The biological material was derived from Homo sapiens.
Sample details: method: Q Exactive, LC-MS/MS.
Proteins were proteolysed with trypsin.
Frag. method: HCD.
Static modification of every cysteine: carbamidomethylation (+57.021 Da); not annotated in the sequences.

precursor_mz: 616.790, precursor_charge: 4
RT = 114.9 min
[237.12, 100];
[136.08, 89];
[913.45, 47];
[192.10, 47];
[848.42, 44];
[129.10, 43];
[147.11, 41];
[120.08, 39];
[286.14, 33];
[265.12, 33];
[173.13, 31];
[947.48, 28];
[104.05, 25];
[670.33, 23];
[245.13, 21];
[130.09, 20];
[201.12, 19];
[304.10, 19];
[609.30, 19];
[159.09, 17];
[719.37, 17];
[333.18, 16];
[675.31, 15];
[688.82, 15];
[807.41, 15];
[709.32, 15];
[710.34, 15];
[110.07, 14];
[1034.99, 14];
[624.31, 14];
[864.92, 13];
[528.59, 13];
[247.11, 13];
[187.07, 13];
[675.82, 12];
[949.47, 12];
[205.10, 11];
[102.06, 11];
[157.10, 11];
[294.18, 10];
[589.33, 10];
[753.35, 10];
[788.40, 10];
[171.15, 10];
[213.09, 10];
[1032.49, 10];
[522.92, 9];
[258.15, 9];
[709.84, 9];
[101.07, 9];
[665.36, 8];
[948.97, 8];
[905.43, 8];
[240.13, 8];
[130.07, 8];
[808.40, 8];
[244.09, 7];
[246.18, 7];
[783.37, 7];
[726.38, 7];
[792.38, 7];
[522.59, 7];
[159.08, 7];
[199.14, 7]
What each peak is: 237.12 a2, 136.08 immonium Y, 913.45 y14^2+, 129.10 y1-H2O, 147.11 y1, 120.08 immonium F, 265.12 b2, 104.05 immonium M, 130.09 y1-NH3, 304.10 internal MGD, 609.30 y14^3+, 159.09 immonium W, 807.41 y12^2+, 1034.99 y17^2+, 864.92 y13^2+, 247.11 b2-H2O, 187.07 internal DA, 949.47 y15^2+ iso1, 102.06 immonium E, 294.18 y2, 213.09 internal PD, 258.15 internal EK, 101.07 immonium Q, 665.36 y5, 948.97 y15^2+, 240.13 internal EK-H2O, 244.09 internal NE, 159.08 internal DA-CO
Sequence: YTMGDAPDYDRSQWLNEKFK [90%]
Formula: C110H158N28O35S
Calculated mass: 2463.1165 Da
Matched intensity: 55%
Neutral mass: 2463.131 Da
Order taken from the database: Y1-T2, G4-D5, Y9-L15, N16-K18